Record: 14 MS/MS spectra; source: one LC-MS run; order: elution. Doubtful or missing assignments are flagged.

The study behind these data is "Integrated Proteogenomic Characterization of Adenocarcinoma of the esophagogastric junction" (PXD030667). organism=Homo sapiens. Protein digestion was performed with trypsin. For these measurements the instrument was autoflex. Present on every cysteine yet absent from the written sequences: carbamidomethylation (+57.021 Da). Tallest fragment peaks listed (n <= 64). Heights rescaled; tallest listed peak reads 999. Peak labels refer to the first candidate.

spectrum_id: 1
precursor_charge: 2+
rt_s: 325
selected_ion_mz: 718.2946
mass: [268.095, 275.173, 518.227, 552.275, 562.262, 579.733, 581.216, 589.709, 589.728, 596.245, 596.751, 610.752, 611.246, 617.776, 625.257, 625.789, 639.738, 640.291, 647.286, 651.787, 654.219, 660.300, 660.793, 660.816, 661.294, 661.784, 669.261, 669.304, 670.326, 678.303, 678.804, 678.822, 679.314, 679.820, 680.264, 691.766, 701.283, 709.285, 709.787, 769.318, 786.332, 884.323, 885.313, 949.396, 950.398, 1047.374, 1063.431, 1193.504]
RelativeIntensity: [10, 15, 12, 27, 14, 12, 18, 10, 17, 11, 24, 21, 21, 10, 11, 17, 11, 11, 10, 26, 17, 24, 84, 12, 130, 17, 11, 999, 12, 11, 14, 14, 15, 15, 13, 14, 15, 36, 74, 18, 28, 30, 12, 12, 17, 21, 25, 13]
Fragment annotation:
ion	m/z
y2 +QK	275.173
y4 +YN	552.275
y9^2+	610.752
b5	654.219
b7 +TE	884.323
b8 +Y	1047.374
b9^2+ +N	581.216
y10-H3PO4^2+	625.789
b7-H3PO4	786.332
b8-H3PO4	949.396
b9-H3PO4	1063.431
b10-H3PO4^2+	596.245
prec-H3PO4^2+	669.304
prec-H2O^2+	709.285
prec-NH3^2+	709.787
Possible identities:
* SQS(ph)DRTEYNQK (prob. 0.90)
* SQSDRT(ph)EYNQK (prob. 0.05)

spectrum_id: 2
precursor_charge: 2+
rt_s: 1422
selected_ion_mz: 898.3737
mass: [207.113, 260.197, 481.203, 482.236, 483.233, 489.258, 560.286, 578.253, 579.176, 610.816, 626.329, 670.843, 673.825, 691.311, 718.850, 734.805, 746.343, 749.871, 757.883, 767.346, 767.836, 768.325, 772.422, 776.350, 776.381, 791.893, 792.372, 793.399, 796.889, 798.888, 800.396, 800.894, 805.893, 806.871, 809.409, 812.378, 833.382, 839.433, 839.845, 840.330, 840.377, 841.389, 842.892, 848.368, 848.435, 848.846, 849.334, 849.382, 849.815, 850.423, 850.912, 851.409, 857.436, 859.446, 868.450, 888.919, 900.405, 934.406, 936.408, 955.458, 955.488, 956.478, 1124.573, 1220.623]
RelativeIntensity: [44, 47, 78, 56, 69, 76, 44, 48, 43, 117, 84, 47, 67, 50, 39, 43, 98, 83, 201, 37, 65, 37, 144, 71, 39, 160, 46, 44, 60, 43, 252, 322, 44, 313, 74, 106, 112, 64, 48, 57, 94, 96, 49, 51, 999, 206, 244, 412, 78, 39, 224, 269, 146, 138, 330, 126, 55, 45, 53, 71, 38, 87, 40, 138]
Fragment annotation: none made
Possible identities: not identified

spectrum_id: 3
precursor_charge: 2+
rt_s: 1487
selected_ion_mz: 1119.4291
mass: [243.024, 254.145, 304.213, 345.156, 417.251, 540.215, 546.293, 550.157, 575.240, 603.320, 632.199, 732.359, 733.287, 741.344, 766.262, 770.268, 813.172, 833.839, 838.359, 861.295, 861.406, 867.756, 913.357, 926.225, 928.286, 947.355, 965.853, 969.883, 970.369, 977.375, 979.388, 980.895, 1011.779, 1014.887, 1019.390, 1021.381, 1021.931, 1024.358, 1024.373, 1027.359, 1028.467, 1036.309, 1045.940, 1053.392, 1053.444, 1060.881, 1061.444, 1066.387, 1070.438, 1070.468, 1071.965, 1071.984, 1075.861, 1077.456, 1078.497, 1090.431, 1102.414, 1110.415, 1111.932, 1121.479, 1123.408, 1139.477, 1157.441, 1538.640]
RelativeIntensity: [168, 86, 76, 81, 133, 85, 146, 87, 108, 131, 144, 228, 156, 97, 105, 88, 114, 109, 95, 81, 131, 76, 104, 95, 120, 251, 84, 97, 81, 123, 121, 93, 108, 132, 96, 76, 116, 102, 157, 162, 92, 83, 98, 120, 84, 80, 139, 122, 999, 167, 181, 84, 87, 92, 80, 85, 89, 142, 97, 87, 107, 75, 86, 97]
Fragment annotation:
ion	m/z
y4	417.251
y5 +E	546.293
y6 +G	603.320
y7 +E	732.359
y8 +E	861.406
y10 +S(ph)E	1157.441
y16^2+	947.355
y17^2+ +C	1027.359
b3 +IAC	345.156
y15-H3PO4^2+	833.839
prec-H3PO4^2+	1070.438
prec-H2O^2+	1110.415
Possible identities:
* IACEEEFSDS(ph)EEEGEGGRK (prob. 0.65)
* IACEEEFS(ph)DSEEEGEGGRK (prob. 0.35)

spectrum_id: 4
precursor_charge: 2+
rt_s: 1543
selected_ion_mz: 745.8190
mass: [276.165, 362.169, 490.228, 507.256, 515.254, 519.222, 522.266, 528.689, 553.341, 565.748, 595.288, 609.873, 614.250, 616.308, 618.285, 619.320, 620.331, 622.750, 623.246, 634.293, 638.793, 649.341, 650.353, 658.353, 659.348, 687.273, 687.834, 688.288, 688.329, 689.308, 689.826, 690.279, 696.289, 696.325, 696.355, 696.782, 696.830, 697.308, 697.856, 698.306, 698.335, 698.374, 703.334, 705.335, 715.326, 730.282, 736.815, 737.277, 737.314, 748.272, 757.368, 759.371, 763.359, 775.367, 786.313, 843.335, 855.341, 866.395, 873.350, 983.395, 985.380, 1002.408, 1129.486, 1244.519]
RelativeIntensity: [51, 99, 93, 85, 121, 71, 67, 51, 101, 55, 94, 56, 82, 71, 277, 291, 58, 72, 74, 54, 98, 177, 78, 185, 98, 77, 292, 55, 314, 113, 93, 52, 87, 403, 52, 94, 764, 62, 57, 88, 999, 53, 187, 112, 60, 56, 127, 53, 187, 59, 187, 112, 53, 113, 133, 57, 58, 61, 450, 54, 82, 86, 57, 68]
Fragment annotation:
ion	m/z
y2 +TR	276.165
y4 +M(ox)V	522.266
y5 +P	619.320
y6 +S(ph)	786.313
y7 +S	873.350
y10^2+ +DQQ	622.750
y11^2+ +F	696.289
b3 +VFD	362.169
b4 +Q	490.228
b5 +Q	618.285
y7-H3PO4	775.367
y7-H2O	855.341
y8-H2O	983.395
y11-H2O^2+	687.273
b6-NH3	688.288
prec-H3PO4^2+	696.830
prec-H2O^2+	736.815
prec-NH3^2+	737.314
y10^2+ iso1	623.246
Possible identities:
* VFDQQSS(ph)PM(ox)VTR (prob. 0.99)

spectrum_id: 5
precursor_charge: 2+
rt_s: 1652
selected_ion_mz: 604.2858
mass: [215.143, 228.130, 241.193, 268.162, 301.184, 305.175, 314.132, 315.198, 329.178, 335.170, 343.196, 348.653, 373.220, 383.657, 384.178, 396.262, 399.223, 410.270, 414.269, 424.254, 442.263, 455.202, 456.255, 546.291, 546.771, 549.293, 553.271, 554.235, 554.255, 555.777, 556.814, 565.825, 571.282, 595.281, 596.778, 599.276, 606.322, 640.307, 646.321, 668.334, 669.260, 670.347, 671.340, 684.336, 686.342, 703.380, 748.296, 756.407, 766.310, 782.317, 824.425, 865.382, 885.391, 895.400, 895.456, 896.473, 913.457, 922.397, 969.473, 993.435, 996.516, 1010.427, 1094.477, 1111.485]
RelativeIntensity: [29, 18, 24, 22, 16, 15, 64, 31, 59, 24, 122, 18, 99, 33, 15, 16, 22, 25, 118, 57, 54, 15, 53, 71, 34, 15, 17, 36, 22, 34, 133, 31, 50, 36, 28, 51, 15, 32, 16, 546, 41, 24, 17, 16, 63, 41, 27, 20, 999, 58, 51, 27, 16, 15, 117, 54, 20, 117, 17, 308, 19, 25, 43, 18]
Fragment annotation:
ion	m/z
y3 +PTR	373.220
y4 +T(ph)	554.235
y5 +D	669.260
y6 +P	766.310
y6^2+	383.657
y7 +V	865.382
y8 +G	922.397
y9 +A	993.435
y10 +T	1094.477
b2 +LT	215.143
b4 +AG	343.196
b5 +V	442.263
y4-H3PO4	456.255
y5-H3PO4	571.282
y6-H3PO4	668.334
y6-H2O	748.296
y8-H3PO4	824.425
y9-H3PO4	895.456
y10-H3PO4	996.516
b3-H2O	268.162
b5-H2O	424.254
a5	414.269
prec-H2O^2+	595.281
internal TAGV	329.178
Possible identities:
* LTAGVPDT(ph)PTR (prob. 0.98)

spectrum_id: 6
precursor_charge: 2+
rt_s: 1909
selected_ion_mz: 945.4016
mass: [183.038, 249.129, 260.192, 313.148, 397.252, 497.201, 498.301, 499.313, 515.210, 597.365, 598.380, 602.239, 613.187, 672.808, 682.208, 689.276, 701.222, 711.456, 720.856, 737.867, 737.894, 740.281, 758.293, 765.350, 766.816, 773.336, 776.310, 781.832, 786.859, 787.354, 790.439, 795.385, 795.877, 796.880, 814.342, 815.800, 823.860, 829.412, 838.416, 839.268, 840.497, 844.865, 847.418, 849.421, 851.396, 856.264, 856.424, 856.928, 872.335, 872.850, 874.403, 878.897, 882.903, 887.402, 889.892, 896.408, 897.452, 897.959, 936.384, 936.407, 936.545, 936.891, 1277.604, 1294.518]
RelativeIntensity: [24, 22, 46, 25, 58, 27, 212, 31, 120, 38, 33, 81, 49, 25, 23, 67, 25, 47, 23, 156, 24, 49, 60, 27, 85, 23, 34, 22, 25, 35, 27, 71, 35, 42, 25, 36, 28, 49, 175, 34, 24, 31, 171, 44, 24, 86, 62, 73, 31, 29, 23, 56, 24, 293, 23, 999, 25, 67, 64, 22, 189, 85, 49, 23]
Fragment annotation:
ion	m/z
y2 +LK	260.192
y3 +H	397.252
y4 +T	498.301
y5 +V	597.365
y8 +PEL	936.545
y11 +SSS(ph)	1277.604
y13^2+ +S(ph)K	786.859
b5	613.187
b14^2+	815.800
b15^2+ +L	872.335
y13-H3PO4^2+	737.867
y14-H3PO4^2+	795.385
b5-H3PO4	515.210
b6-H3PO4	602.239
b6-H2O	682.208
b7-H3PO4	689.276
b8-H3PO4	856.264
b12-H3PO4	1294.518
b14-H3PO4^2+	766.816
prec-H3PO4^2+	896.408
prec-H2O^2+	936.384
prec-NH3^2+	936.891
y13^2+ iso1	787.354
Possible identities:
* SDDS(ph)KSSS(ph)PELVTHLK (prob. 0.90)

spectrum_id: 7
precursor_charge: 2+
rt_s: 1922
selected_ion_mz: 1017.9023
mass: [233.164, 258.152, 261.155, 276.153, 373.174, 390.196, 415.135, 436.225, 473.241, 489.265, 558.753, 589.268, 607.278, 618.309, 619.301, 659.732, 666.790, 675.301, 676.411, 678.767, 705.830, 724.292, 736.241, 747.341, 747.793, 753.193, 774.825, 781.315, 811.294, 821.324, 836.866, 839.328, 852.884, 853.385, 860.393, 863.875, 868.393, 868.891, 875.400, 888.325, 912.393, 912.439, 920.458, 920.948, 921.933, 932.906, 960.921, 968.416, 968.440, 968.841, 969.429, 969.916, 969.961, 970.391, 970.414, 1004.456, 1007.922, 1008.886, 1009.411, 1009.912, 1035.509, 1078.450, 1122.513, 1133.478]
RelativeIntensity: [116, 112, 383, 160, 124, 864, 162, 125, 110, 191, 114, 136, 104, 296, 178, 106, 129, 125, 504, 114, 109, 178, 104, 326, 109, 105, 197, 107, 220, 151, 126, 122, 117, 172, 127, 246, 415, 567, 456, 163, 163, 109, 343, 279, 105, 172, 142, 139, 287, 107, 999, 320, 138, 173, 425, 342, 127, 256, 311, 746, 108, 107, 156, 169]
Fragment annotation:
ion	m/z
y2 +EK	276.153
y4 +VN	489.265
y5 +E	618.309
y6 +E	747.341
y7 +Q	875.400
y8 +E	1004.456
y9 +E	1133.478
b2 +FL	261.155
b3 +E	390.196
y3-NH3	373.174
b4-H2O	473.241
b6-H3PO4	675.301
a2	233.164
prec-H2O^2+	1008.886
prec-NH3^2+	1009.411
Possible identities:
* FLETDS(ph)EEEQEEVNEK (prob. 0.65)
* FLET(ph)DSEEEQEEVNEK (prob. 0.30)

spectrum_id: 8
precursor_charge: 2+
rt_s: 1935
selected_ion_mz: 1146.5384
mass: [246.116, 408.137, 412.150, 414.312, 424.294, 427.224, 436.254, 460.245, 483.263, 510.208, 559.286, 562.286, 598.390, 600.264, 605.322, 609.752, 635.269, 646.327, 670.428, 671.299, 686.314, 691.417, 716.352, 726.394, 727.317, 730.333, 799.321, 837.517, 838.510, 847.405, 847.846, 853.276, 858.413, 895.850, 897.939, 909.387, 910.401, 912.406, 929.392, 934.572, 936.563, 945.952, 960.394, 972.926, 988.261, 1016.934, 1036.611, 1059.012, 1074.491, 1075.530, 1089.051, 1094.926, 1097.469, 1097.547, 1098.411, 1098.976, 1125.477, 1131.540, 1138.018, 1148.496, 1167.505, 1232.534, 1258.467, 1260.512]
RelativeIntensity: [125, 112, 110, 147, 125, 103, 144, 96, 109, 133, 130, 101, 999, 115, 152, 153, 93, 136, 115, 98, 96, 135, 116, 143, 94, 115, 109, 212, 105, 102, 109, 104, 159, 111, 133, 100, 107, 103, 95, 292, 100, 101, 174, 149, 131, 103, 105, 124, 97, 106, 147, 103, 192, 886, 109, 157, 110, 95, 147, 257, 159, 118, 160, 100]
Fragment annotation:
ion	m/z
y5	598.390
y8 +PAA	837.517
y9 +P	934.572
b15^2+	847.846
b17^2+ +PQ	960.394
b18^2+ +L	1016.934
y16-H3PO4^2+	847.405
b4-H2O	483.263
b11-H3PO4	1260.512
prec-H3PO4^2+	1097.547
prec-NH3^2+	1138.018
Possible identities:
* KRESESESDET(ph)PPAAPQLIK (prob. 0.35)
* KRES(ph)ESESDETPPAAPQLIK (prob. 0.25)
* KRESESES(ph)DETPPAAPQLIK (prob. 0.20)
* KRESES(ph)ESDETPPAAPQLIK (prob. 0.10)

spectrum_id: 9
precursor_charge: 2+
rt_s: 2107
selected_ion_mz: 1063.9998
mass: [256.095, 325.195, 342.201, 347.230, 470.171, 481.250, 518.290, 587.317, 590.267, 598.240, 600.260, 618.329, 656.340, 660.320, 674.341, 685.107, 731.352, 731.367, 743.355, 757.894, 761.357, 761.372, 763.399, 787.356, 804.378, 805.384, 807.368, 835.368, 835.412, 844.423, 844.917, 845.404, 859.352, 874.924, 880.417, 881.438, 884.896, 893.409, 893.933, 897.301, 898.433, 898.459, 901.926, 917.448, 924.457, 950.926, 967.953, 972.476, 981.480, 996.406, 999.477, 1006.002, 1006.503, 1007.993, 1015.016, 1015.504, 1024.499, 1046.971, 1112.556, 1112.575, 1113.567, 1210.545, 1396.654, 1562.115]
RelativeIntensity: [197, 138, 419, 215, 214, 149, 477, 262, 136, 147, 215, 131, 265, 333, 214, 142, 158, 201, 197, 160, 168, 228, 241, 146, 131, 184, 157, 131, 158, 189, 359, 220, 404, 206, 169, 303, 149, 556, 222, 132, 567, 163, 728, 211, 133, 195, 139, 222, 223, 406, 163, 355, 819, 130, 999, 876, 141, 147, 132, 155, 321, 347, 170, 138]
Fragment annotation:
ion	m/z
y3 +SLK	347.230
y5 +GN	518.290
y8 +SSS(ph)	859.352
y9 +H	996.406
y11 +LT	1210.545
y13 +SV	1396.654
y18^2+	893.409
y19^2+ +D	950.926
b3 +LID	342.201
b7	660.320
b8 +A	731.352
b10 +SV	917.448
y6-H3PO4	587.317
y7-H3PO4	674.341
y8-H3PO4	761.372
y9-H3PO4	898.433
y10-H3PO4	999.477
y11-H3PO4	1112.575
y18-H3PO4^2+	844.423
y18-NH3^2+	884.896
y19-H3PO4^2+	901.926
b12-H2O	1113.567
prec-H3PO4^2+	1015.016
Possible identities:
* LIDSSGSASVLTHSSS(ph)GNSLK (prob. 0.95)

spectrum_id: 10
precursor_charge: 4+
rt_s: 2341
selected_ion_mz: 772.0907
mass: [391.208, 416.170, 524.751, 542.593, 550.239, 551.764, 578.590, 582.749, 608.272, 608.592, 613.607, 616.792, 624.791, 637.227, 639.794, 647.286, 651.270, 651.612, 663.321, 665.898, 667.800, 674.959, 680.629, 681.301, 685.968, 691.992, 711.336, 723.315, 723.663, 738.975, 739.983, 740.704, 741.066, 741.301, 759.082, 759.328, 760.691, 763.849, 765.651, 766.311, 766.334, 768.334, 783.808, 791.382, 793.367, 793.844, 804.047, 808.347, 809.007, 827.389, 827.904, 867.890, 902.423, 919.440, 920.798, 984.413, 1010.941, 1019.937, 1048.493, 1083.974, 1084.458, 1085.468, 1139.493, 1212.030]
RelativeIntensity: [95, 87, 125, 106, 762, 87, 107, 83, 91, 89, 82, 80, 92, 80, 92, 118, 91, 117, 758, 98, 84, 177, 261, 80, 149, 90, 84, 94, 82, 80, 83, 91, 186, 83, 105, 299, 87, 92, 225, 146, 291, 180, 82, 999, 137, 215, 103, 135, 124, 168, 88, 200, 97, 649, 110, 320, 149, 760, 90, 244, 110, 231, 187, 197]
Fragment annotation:
ion	m/z
y4	550.239
y5 +L	663.321
y6 +Q	791.382
y7 +Q	919.440
y11^2+	667.800
b5	637.227
b9^2+	582.749
b12^2+ +PQQ	759.328
b15^3+ +SFS	613.607
b16^2+ +E	984.413
b17^2+ +A	1019.937
b18^2+ +Q	1083.974
b20^2+ +QQ	1212.030
b20^3+	808.347
y7-NH3	902.423
b13-H2O^2+	793.844
b14-H3PO4^2+	827.389
b17-H2O^2+	1010.941
b19-NH3^2+	1139.493
Possible identities:
* KS(ph)DPEELREPQQSFSEAQQQLCNTR (prob. 0.90)

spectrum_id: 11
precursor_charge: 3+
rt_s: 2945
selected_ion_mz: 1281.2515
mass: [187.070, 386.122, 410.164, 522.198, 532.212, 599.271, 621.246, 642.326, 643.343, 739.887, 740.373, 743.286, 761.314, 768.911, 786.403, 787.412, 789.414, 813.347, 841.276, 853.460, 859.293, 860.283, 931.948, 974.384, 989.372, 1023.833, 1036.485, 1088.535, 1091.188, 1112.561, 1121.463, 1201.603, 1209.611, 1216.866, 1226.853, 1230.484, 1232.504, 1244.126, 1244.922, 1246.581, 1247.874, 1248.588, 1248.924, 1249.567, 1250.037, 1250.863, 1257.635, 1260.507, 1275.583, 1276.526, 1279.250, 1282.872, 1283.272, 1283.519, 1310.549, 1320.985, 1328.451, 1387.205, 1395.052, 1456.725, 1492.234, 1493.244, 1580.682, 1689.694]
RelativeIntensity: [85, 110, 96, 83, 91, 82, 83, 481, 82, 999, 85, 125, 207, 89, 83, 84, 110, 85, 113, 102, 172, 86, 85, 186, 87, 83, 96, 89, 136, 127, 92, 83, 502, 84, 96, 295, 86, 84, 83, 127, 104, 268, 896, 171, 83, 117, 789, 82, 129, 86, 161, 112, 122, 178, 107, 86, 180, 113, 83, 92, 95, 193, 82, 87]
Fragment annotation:
ion	m/z
y7	786.403
y13^2+	739.887
y14^2+ +V	789.414
y15^2+ +Q	853.460
y22^2+	1257.635
y26^2+	1492.234
b8	859.293
b12	1328.451
b8-H3PO4	761.314
b8-H2O	841.276
b12-H3PO4	1230.484
prec-H3PO4^3+	1248.588
prec-NH3^3+	1275.583
y7 iso1	787.412
prec-H3PO4^3+ iso1	1248.924
Possible identities:
* AS(ph)FGEGTEPDQEPPPPYQEQVPVPVYHPTPSQTR (prob. 0.50)
* ASFGEGT(ph)EPDQEPPPPYQEQVPVPVYHPTPSQTR (prob. 0.10)

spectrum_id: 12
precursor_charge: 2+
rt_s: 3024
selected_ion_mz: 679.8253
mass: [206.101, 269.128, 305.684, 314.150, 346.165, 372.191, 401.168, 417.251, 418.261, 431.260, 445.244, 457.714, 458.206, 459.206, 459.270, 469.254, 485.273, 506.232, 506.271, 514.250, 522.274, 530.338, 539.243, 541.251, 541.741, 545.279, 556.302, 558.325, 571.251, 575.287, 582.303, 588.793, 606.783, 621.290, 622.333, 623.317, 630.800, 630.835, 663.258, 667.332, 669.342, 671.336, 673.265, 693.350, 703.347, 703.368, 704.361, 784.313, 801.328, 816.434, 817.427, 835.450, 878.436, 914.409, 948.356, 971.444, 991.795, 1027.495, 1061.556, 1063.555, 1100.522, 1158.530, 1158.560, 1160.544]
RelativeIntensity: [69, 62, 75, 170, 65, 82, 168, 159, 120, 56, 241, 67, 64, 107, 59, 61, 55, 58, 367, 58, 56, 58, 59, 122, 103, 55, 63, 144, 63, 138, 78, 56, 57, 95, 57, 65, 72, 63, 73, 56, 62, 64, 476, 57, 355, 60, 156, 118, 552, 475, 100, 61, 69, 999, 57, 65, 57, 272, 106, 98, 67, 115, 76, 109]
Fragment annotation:
ion	m/z
y4	506.271
y5 +S(ph)	673.265
y6 +Q	801.328
y6^2+	401.168
y7 +L	914.409
y7^2+	457.714
y8 +I	1027.495
y8^2+	514.250
y9 +M	1158.530
b4	445.244
b5 +L	558.325
y5-H3PO4	575.287
y6-H3PO4	703.347
y6-NH3	784.313
y7-H3PO4	816.434
y9-NH3^2+	571.251
y10-H2O^2+	621.290
b3-H2O	314.150
a4	417.251
a5	530.338
prec-H3PO4^2+	630.835
Possible identities:
* VTMILQS(ph)PSFR (prob. 0.98)

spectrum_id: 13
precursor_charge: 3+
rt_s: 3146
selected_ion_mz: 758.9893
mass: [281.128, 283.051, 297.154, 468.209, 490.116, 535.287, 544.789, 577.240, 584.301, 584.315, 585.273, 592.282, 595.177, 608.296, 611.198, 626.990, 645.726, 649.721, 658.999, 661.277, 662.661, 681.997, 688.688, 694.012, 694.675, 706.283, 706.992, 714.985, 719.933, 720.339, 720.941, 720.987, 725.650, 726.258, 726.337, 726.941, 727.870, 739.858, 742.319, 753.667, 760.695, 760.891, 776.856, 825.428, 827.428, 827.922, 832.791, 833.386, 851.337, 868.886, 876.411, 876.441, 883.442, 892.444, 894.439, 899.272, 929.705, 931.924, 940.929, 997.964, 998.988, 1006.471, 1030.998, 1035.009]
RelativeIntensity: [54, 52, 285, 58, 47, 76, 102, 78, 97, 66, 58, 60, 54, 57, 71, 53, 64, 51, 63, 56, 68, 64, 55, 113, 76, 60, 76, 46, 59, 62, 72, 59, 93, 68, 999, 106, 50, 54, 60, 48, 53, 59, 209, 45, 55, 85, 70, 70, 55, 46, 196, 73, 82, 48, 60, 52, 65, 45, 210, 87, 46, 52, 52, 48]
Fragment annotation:
ion	m/z
y6	584.301
y16^2+	876.411
y17^2+ +E	940.929
y19^3+ +S(ph)L	720.987
b5	611.198
y16-H3PO4^2+	827.428
y17-H2O^2+	931.924
b3-H3PO4	297.154
b6-H2O	706.283
prec-H3PO4^3+	726.337
y16-H3PO4^2+ iso1	827.922
Possible identities:
* NS(ph)LESISSIDRELS(ph)PEGPGK (prob. 0.35)
* NS(ph)LESIS(ph)SIDRELSPEGPGK (prob. 0.10)
* NS(ph)LESISS(ph)IDRELSPEGPGK (prob. 0.10)
* NS(ph)LES(ph)ISSIDRELSPEGPGK (prob. 0.05)

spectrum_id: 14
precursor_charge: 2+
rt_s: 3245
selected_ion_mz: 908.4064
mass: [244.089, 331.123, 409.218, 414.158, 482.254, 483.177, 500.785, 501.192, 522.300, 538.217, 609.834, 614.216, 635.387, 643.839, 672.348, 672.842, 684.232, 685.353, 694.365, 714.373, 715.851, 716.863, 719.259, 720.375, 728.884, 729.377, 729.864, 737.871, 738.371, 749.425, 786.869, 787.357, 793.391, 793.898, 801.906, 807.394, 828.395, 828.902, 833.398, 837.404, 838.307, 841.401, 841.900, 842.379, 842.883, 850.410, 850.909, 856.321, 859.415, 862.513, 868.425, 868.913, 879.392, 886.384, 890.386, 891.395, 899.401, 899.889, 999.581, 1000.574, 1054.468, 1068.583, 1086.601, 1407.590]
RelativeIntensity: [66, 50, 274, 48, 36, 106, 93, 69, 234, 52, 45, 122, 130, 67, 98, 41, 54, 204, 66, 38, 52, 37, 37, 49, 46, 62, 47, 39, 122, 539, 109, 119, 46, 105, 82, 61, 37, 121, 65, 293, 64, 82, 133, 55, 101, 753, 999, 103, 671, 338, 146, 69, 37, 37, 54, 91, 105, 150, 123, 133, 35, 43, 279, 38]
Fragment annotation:
ion	m/z
y3 +FSR	409.218
y4 +L	522.300
y5 +L	635.387
y6 +N	749.425
y7 +I	862.513
y8 +H	999.581
y9 +S	1086.601
y13^2+	786.869
b2 +DQ	244.089
b3 +S	331.123
b12	1407.590
y9-H2O	1068.583
y11-H3PO4^2+	643.839
y12-H3PO4^2+	694.365
y13-H3PO4^2+	737.871
y14-H3PO4^2+	801.906
y14-H2O^2+	841.900
y14-NH3^2+	842.379
b4-H2O	414.158
b5-H3PO4	501.192
b7-H3PO4	719.259
b8-H3PO4	856.321
prec-H3PO4^2+	859.415
prec-H2O^2+	899.401
prec-NH3^2+	899.889
y14-NH3^2+ iso1	842.883
Possible identities:
* DQSTS(ph)MSHINLLFSR (prob. 0.80)
* DQST(ph)SMSHINLLFSR (prob. 0.10)
* DQSTSMS(ph)HINLLFSR (prob. 0.05)